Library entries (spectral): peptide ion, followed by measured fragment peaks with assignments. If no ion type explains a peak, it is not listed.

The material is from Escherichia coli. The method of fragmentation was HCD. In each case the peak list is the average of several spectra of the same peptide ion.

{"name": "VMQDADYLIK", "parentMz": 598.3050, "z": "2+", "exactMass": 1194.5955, "mzs": [129.103,130.087,136.076,147.113,203.121,204.122,231.116,260.197,302.098,373.281,465.161,474.248,536.345,651.371,722.408,837.438,838.427,947.481,948.471,965.495,1096.528], "intensities": [44.78,23.39,50.61,44.41,100.00,7.22,16.82,21.96,9.66,11.64,9.49,13.97,17.54,9.30,14.77,30.51,15.01,7.42,22.10,25.00,7.70], "assignment": ["y1-18","y1-17","imm Y","y1","a2","a2 13C","b2","y2","int(DAD)","y3","int(DADY)","y8-18(2+)","y4","y5","y6","y7","y7 13C","y8-18","y8-17","y8","y9"]}
Confidence in the match: 99%

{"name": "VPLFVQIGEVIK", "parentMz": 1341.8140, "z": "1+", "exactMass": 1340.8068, "mzs": [129.103,147.113,169.134,183.149,187.072,197.128,211.144,228.135,247.145,260.199,261.160,286.140,300.156,310.212,341.219,358.212,359.267,375.202,428.212,429.287,457.281,528.356,545.329,556.348,585.339,656.412,658.413,684.407,698.423,768.460,769.451,786.473,797.491,854.515,885.539,955.556,966.528,983.556,1032.605,1054.631,1082.623,1195.710,1323.801,1324.777], "intensities": [4.27,3.37,9.67,7.57,7.45,15.65,20.15,7.12,3.65,8.37,3.46,15.54,3.65,18.41,4.14,49.77,10.02,18.54,6.29,28.55,100.00,20.81,42.90,50.10,58.18,9.44,47.04,92.97,37.75,7.85,18.92,30.95,61.47,21.99,26.82,7.97,3.16,72.21,17.07,6.71,48.72,11.10,10.00,4.14], "assignment": ["y1-18","y1","a2","int(PL-28)","int(GE)","b2","int(PL)","int(VQ)","int(FV)","y2","int(LF)","int(GEV)","int(IGE)","b3","int(VQI)","int(PLF)","y3","int(FVQ)","int(QIGE)","a4","b4","a5","y5","b5","int(PLFVQ)","a6","y6","b6","int(PLFVQI)","y7-18","y7-17","y7","b7","b8","y8","a9","b9-17","b9","y9","a10","b10","b11","precursor-18","precursor-17"]}
Confidence in the match: 99%

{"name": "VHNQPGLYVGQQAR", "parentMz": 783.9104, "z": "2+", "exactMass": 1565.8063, "mzs": [110.071,136.076,175.119,186.088,209.139,237.135,243.109,252.110,333.168,351.178,380.168,451.244,462.212,479.237,559.296,658.366,725.860,734.377,775.393,821.430,822.446,934.517,991.531,1088.586,1199.626,1216.644,1313.657,1330.689], "intensities": [10.44,11.74,9.26,20.95,12.08,79.88,4.57,6.47,2.28,26.88,8.56,7.12,2.13,29.44,11.25,6.60,2.69,13.55,4.97,12.37,1.94,2.81,9.46,100.00,4.48,22.14,6.87,46.39], "assignment": ["imm H","imm Y","y1","int(GQ)","a2","b2","int(NQ)","int(HN)","b3-18","b3","int(HNQ)","a4","b4-17","b4","y5","y6","y13-17(2+)","y13(2+)","precursor-17(2+)","y7","y7 13C","y8","y9","y10","y11-17","y11","y12-17","y12"]}
Confidence in the match: 99%